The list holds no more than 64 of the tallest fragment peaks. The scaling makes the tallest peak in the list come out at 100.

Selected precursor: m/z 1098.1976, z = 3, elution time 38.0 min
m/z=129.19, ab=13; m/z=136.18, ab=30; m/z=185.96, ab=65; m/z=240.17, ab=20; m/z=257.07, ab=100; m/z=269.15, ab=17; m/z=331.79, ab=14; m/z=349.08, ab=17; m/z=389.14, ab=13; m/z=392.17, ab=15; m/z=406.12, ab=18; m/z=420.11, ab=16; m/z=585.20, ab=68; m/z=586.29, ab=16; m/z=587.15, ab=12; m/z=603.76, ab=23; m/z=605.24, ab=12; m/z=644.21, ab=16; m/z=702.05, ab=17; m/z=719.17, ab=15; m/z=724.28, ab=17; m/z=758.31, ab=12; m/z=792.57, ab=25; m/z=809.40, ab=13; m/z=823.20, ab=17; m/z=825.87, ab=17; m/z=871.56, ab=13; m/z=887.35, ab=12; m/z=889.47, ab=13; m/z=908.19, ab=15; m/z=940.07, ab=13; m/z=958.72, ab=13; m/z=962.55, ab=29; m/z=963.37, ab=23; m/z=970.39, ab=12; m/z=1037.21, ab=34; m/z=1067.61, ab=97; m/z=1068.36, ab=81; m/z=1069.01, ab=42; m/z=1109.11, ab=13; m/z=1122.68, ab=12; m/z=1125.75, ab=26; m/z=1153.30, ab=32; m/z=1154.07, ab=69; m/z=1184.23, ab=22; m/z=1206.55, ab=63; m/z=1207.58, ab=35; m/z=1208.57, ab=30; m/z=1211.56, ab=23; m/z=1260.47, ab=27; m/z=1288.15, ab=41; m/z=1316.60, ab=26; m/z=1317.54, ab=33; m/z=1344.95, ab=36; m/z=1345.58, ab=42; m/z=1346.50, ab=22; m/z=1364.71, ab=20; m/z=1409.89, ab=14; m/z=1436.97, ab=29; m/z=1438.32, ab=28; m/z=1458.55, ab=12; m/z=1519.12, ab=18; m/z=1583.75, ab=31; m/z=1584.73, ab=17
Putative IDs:
  NAAYGQGGGPDGNPLGGVQPHAAPGNESHPVLEK 0.90
Elemental formula: C141H214N44O48
Monoisotopic mass: 3291.5657 Da
Precursor error: +1.6 ppm
Backbone bonds with an ion: 13 of 33
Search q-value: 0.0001
From protein: YTH domain-containing family protein (ythdf1.S, A0A974BTF5)
Protein positions: 357-390
Order taken from the database: N1-A2, G5-Q6, G9-D11, G12-N13, P14-L15, G16-A23, P24-E27, S28-H29, P30-V31, L32-K34
Fragment annotation:
m/z=129.19, ab=13, annotation=b3^2 or y1-H2O; m/z=136.18, ab=30, annotation=immonium Y; m/z=185.96, ab=65, annotation=b2; m/z=240.17, ab=20, annotation=?; m/z=257.07, ab=100, annotation=b3; m/z=269.15, ab=17, annotation=?; m/z=331.79, ab=14, annotation=b7^2; m/z=349.08, ab=17, annotation=?; m/z=389.14, ab=13, annotation=y3; m/z=392.17, ab=15, annotation=a4; m/z=406.12, ab=18, annotation=?; m/z=420.11, ab=16, annotation=b4; m/z=585.20, ab=68, annotation=y5; m/z=586.29, ab=16, annotation=y5+i; m/z=587.15, ab=12, annotation=?; m/z=603.76, ab=23, annotation=y11^2; m/z=605.24, ab=12, annotation=b6; m/z=644.21, ab=16, annotation=b7-H2O; m/z=702.05, ab=17, annotation=?; m/z=719.17, ab=15, annotation=b8; m/z=724.28, ab=17, annotation=?; m/z=758.31, ab=12, annotation=b9-H2O; m/z=792.57, ab=25, annotation=?; m/z=809.40, ab=13, annotation=y7; m/z=823.20, ab=17, annotation=?; m/z=825.87, ab=17, annotation=?; m/z=871.56, ab=13, annotation=?; m/z=887.35, ab=12, annotation=?; m/z=889.47, ab=13, annotation=?; m/z=908.19, ab=15, annotation=?; m/z=940.07, ab=13, annotation=?; m/z=958.72, ab=13, annotation=y30^3; m/z=962.55, ab=29, annotation=y19^2; m/z=963.37, ab=23, annotation=?; m/z=970.39, ab=12, annotation=b11-H2O; m/z=1037.21, ab=34, annotation=?; m/z=1067.61, ab=97, annotation=y21^2; m/z=1068.36, ab=81, annotation=?; m/z=1069.01, ab=42, annotation=?; m/z=1109.11, ab=13, annotation=?; m/z=1122.68, ab=12, annotation=?; m/z=1125.75, ab=26, annotation=?; m/z=1153.30, ab=32, annotation=y23^2; m/z=1154.07, ab=69, annotation=?; m/z=1184.23, ab=22, annotation=?; m/z=1206.55, ab=63, annotation=y11; m/z=1207.58, ab=35, annotation=y11+i; m/z=1208.57, ab=30, annotation=?; m/z=1211.56, ab=23, annotation=?; m/z=1260.47, ab=27, annotation=y12-NH3; m/z=1288.15, ab=41, annotation=?; m/z=1316.60, ab=26, annotation=y27^2; m/z=1317.54, ab=33, annotation=?; m/z=1344.95, ab=36, annotation=y28^2; m/z=1345.58, ab=42, annotation=b29-H2O^2; m/z=1346.50, ab=22, annotation=?; m/z=1364.71, ab=20, annotation=?; m/z=1409.89, ab=14, annotation=?; m/z=1436.97, ab=29, annotation=y30^2; m/z=1438.32, ab=28, annotation=?; m/z=1458.55, ab=12, annotation=?; m/z=1519.12, ab=18, annotation=y31^2; m/z=1583.75, ab=31, annotation=?; m/z=1584.73, ab=17, annotation=?

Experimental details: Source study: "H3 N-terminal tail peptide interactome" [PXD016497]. Derived from Xenopus laevis. The sample: material: egg extract; extract: biotinylated H3.3 N-terminal tail peptide pull-down, streptavidin beads. Proteins were cut into peptides with trypsin. Which instrument and fragmentation? Orbitrap Fusion and HCD. Fragment masses are of low resolution, good to about 0.5 m/z.